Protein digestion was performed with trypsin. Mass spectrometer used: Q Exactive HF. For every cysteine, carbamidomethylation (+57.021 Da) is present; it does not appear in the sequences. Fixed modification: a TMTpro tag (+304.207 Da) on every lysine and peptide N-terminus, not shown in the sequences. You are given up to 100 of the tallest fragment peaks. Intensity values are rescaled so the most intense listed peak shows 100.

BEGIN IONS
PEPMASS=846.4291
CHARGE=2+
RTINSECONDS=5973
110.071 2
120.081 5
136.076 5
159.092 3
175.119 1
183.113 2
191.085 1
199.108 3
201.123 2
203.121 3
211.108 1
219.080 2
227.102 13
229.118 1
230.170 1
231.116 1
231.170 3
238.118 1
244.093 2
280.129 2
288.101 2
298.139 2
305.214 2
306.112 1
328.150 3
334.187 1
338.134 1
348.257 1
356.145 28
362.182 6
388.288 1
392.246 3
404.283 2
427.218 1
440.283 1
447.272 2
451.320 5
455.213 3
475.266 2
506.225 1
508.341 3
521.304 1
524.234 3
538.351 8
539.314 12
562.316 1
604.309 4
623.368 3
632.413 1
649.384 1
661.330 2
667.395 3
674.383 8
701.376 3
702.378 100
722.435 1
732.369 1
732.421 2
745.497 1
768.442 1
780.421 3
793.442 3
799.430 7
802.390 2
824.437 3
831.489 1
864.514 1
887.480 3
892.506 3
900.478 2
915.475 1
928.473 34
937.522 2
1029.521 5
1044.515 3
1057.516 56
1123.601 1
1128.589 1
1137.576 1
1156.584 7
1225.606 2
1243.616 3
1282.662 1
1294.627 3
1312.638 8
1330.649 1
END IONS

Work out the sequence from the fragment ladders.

Charge 2+ and m/z 846.4291 put the neutral mass of the precursor at 1690.844 Da.

Reading from the N-terminal end, the b series starts at a proton (1.007):
b1 392.246: +391.239 = S with the terminal +304.21
b2 539.314: +147.068 = F
b3 702.378: +163.064 = Y
b4 799.430: +97.052 = P
b5 928.473: +129.043 = E
b6 1057.516: +129.043 = E
b7 1156.584: +99.068 = V
b8 1243.616: +87.032 = S
b9 1330.649: +87.033 = S
Spacing between the final b ion and MH+ minus water: 343.19 = a stretch of undetermined residues

So far the sequence reads SFYPEEVSS(343.19 Da), with masses in place of the unread parts.

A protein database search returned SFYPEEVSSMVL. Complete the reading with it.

MVL accounts for the 343.19 gap (calc. 343.193).
Total: 1690.845 Da calculated, 1690.844 Da from the precursor.

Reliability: very high
Peaks accounted for: imm(F) 120.081, imm(Y) 136.076, internal SM-CO 191.085, internal PE-CO 199.108, internal EV-CO 201.123, internal MV-CO 203.121, internal EV-H2O 211.108, internal SM 219.080, internal PE 227.102, internal EV 229.118, internal MV 231.116, y2 231.170, internal SSM-H2O 288.101, intact tag 305.214, internal SSM 306.112, internal PEE-H2O 338.134, internal PEE 356.145, b1 392.246, internal PEEV 455.213, b2-H2O 521.304, b2 539.314, a3 674.383, b3 702.378, b4 799.430, a5 900.478, b5 928.473, a6 1029.521, b6 1057.516, a7 1128.589, b7 1156.584, b8-H2O 1225.606, b8 1243.616, b9-H2O 1312.638, b9 1330.649